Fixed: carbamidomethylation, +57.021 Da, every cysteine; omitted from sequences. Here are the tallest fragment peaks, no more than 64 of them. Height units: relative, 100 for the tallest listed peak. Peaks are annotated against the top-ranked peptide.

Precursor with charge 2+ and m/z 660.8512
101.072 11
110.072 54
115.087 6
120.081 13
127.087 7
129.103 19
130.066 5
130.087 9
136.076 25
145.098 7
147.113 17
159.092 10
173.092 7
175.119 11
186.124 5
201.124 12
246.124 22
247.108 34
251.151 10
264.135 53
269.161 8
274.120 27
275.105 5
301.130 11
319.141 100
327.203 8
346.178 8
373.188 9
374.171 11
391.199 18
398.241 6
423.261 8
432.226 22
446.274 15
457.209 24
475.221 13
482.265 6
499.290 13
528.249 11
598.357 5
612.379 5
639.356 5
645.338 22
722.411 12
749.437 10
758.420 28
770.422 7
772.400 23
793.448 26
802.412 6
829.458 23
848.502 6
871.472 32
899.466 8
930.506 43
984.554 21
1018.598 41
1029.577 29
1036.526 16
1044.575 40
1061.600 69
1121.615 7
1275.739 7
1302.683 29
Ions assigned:
mz,ion
319.141,y(2)+
432.226,y(3)+
645.338,y(5)+
758.420,y(6)+
829.458,y(7)+
930.506,y(8)+
1029.577,y(9)+
391.199,b(3)+
301.130,y(2)-H2O+
274.120,b(2)-H2O+
275.105,b(2)-NH3+
373.188,b(3)-H2O+
374.171,b(3)-NH3+
475.221,b(4)-NH3+
772.400,b(7)-H2O+
871.472,b(8)-H2O+
984.554,b(9)-H2O+
1121.615,b(10)-H2O+
101.072,a(1)+
264.135,a(2)+
145.098,internal TA-CO
173.092,internal TA
201.124,internal VT
251.151,internal IH
327.203,internal LNV
398.241,internal ALNV
110.072,imm. H
136.076,imm. Y
Candidates:
  QYVTALNVIHY (99%)
Modified residues: none
Elemental formula: C62H93N15O17
Calculated monoisotopic mass: 1319.6874 Da
Error: +0.3 ppm
Backbone bonds with an ion: 7 of 10
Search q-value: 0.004
Specificity: one end was not made by the enzyme

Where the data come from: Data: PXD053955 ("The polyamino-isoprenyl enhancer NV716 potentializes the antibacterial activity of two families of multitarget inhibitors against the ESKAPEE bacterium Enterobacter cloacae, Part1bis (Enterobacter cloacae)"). This sample is of Enterobacter cloacae origin. The study tests whether the membrane-permeabilizing enhancer NV716 lets oxadiazolone (OX) and cyclipostin/cyclophostin (CyC) inhibitors act on Enterobacter cloacae. It identifies their protein targets by click-chemistry activity-based protein profiling. Cultures were treated with alkyne probes iBPyneOX or CyC32yne plus NV716, or DMSO plus NV716 as the control. Biotin-clicked proteins were enriched on streptavidin and compared by label-free quantification. Sample conditions: strain: ATCC 23355; material: cell lysate; extract: streptavidin enrichment of click-labelled proteins. The peptides result from digestion with trypsin. The data come from Q Exactive Plus. Fragment peaks have been charge-reduced to 1+ wherever their charge could be determined.